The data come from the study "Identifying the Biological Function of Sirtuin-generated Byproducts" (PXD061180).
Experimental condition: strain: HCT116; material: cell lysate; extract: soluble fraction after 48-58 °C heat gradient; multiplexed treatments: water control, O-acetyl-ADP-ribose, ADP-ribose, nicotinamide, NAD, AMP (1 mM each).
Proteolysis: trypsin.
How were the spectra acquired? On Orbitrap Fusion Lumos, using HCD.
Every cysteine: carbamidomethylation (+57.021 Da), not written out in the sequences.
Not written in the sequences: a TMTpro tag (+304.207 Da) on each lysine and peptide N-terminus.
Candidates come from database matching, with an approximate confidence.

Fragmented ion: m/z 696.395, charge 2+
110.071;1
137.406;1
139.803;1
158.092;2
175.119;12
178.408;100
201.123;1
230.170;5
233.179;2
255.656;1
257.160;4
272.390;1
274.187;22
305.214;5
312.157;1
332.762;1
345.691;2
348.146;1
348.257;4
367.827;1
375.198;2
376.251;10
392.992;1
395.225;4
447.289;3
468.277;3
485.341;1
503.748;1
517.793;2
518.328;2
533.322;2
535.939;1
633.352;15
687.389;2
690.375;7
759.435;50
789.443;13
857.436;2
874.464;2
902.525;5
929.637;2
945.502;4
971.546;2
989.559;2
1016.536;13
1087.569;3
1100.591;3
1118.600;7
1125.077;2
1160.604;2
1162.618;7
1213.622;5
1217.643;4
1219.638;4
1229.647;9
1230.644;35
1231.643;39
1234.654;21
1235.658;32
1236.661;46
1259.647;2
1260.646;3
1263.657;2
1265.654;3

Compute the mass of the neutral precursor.
The calculation (m/z − 1.00728) × 2 returns 1390.775 Da.

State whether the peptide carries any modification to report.
No modification to report.

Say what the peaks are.
* 175.119 = y(1) +R
* 274.187 = y(2) +V
* 759.435 = y(7)
* 874.464 = y(8) +D
* 945.502 = y(9) +A
* 1016.536 = y(10) +A
* 376.251 = b(1) +A
* 447.289 = b(2) +A
* 518.328 = b(3) +A
* 633.352 = b(4) +D
* 690.375 = b(5) +G
* 789.443 = b(6) +V
* 902.525 = b(7) +L
* 989.559 = b(8) +S
* 1118.600 = b(9) +E
* 158.092 = y(1)-NH3
* 257.160 = y(2)-NH3
* 857.436 = y(8)-NH3
* 971.546 = b(8)-H2O
* 1100.591 = b(9)-H2O
* 348.257 = a(1)
* 687.389 = parent-H2O++
* 305.214 = cleaved tag

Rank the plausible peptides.
1. AAADGVLSEVR	confident, 99%

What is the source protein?
Programmed cell death protein 7 (PDCD7, Q8N8D1), residues 296 to 306.